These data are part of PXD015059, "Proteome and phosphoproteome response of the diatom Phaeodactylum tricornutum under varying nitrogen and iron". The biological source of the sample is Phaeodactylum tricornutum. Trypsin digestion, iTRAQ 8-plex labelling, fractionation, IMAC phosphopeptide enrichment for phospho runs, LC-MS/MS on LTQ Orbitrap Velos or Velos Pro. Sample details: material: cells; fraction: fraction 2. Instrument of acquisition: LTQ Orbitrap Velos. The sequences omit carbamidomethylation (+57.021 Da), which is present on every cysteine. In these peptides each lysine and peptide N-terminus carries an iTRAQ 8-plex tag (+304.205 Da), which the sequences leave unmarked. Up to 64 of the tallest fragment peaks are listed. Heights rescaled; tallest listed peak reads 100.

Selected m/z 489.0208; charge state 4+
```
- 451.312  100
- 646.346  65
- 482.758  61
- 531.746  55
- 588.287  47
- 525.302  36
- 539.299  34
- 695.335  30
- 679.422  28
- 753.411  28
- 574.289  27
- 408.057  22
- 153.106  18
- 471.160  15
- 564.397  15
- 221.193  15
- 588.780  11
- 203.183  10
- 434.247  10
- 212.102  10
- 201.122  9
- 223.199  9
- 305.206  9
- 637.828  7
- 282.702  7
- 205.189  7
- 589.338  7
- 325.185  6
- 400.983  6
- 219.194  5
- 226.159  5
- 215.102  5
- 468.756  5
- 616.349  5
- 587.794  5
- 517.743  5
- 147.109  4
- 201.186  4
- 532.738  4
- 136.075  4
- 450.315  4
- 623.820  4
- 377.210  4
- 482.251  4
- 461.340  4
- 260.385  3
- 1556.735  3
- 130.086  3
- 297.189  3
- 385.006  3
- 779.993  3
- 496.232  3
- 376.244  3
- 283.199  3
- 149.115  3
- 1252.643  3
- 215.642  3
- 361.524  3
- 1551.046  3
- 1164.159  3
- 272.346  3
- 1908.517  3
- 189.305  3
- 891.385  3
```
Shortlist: {"EEVQEINQDLK": "99%"}
Modified residues: only the fixed ones | Molecular formula: C70[13C]14H141N21[15N]2O29 | Calculated mass: 1952.0676 Da | Error: -6.9 ppm | Explained intensity: 30% | Residues whose order the peaks leave open: E2-V3, Q4-Q8
Assignments: 451.312 [y1], 226.159 [y1^2+], 564.397 [y2], 282.702 [y2^2+], 679.422 [y3], 646.346 [y8^2+], 434.247 [b1], 637.828 [y8-NH3^2+], 305.206 [tag ion], 283.199 [y2^2+ isotope]